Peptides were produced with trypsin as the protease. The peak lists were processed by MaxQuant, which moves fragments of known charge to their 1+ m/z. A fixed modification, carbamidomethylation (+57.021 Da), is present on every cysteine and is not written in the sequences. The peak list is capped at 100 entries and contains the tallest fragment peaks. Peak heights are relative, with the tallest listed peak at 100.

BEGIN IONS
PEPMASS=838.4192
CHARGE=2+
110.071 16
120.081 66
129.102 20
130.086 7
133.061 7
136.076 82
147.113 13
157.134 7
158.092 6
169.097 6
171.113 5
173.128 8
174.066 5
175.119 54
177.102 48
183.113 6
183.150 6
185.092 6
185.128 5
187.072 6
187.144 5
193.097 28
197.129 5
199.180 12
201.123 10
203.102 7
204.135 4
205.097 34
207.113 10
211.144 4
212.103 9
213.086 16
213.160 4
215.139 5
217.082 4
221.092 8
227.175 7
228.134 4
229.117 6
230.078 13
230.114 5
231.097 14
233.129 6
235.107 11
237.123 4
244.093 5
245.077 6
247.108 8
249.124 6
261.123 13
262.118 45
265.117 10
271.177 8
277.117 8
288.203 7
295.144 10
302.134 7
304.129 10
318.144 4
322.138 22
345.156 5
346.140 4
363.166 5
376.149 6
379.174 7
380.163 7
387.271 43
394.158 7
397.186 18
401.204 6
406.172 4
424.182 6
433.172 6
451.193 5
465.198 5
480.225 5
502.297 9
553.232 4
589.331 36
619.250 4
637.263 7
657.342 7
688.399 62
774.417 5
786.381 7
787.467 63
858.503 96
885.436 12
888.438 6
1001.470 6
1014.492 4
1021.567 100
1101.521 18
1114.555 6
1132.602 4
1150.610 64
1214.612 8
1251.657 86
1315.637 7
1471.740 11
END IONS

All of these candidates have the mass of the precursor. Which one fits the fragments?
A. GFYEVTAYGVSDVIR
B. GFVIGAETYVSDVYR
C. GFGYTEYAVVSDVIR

GFGYTEYAVVSDVIR, labeled C. Counting the matched b and y ions gives 8 for A, 3 for B and 14 for C.

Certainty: 99%
Fragment assignments: 1021.57 -> y9; 858.50 -> y8; 1251.66 -> y11; 136.08 -> immonium Y; 120.08 -> immonium F; 1150.61 -> y10; 787.47 -> y7; 688.40 -> y6; 175.12 -> y1; 177.10 -> a2; 262.12 -> b3; 387.27 -> y3; 589.33 -> y5; 205.10 -> b2; 193.10 -> internal GY-CO; 322.14 -> internal GYT; 213.09 -> internal TE-H2O; 231.10 -> internal TE; 1471.74 -> y13; 235.11 -> internal YA; 207.11 -> internal YA-CO; 265.12 -> internal YT; 304.13 -> internal GYT-H2O; 502.30 -> y4; 247.11 -> internal YT-H2O; 221.09 -> internal GY; 271.18 -> y2-NH3; 288.20 -> y2; 637.26 -> b6-H2O; 203.10 -> internal TE-CO; 394.16 -> internal YTE; 302.13 -> internal VSD; 376.15 -> internal YTE-H2O; 158.09 -> y1-NH3; 401.20 -> internal VVSD; 465.20 -> internal TEYA; 171.11 -> internal AV; 1132.60 -> y10-H2O; 237.12 -> internal YT-CO; 213.16 -> internal VI